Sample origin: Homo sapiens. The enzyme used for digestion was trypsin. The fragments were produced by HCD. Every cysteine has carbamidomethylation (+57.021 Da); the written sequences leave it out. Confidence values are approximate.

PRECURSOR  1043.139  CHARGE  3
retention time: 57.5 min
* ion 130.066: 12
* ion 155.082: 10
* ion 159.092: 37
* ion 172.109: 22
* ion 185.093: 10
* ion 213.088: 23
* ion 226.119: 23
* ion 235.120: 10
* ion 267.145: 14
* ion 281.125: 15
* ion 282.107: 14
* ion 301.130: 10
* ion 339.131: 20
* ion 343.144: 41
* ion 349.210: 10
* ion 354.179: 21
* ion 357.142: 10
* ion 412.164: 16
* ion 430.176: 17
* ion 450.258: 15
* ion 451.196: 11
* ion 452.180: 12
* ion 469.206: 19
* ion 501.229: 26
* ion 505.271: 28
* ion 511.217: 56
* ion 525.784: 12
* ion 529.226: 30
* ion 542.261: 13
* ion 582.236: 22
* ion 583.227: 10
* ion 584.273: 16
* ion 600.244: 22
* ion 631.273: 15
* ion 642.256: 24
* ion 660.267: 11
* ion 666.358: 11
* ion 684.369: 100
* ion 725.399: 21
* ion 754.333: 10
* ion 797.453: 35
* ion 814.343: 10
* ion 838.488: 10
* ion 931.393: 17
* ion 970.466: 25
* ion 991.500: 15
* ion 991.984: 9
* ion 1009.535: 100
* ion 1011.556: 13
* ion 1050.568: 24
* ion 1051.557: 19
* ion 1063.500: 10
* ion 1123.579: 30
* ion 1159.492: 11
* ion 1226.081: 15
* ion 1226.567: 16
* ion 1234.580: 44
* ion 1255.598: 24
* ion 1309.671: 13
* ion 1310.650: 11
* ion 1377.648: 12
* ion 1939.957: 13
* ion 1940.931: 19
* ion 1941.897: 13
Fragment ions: y3+ +TTK = 349.210; y4+ +T = 450.258; y6+ +PH = 684.369; y7+ +L = 797.453; y9+ +PD = 1009.535; y9++ = 505.271; y10+ +N = 1123.579; y11+ +W = 1309.671; y16++ = 970.466; y17++ +W = 1063.500; y20++ +PMN = 1234.580; b6+ = 529.226; b7+ +M = 660.267; y6-H2O+ = 666.358; b2-H2O+ = 213.088; b4-H2O+ = 357.142; b6-H2O+ = 511.217; b7-H2O+ = 642.256; a6+ = 501.229; int GP = 155.082; int PQ = 226.119; int PH = 235.120; int NW = 301.130; int PMN = 343.144; int EWN-H2O = 412.164; int EWN = 430.176; int PQFEE = 631.273; int PMNWPQ = 754.333; W immonium = 159.092
Top hit: [+42.0106]-STSGPGMPMNWPQFEEWNPDLPHTTTK
Probability: 0.90
Other candidates: n/a
Mods: acetylation on the N-terminus; Elemental formula: C139H199N35O44S2; Theoretical neutral mass: 3126.3852 Da; Backbone bonds with an ion: 11 of 26; Source protein: Protein kinase C and casein kinase substrate in neurons protein 1 (PACSIN1, Q9BY11); Position in protein: 289-315; Protein's organism: Homo sapiens; Neutral mass: 3126.395 Da; Order not shown by the fragments: S1-G6, P8-N10, P12-E16, P19-D20, P22-H23, T25-K27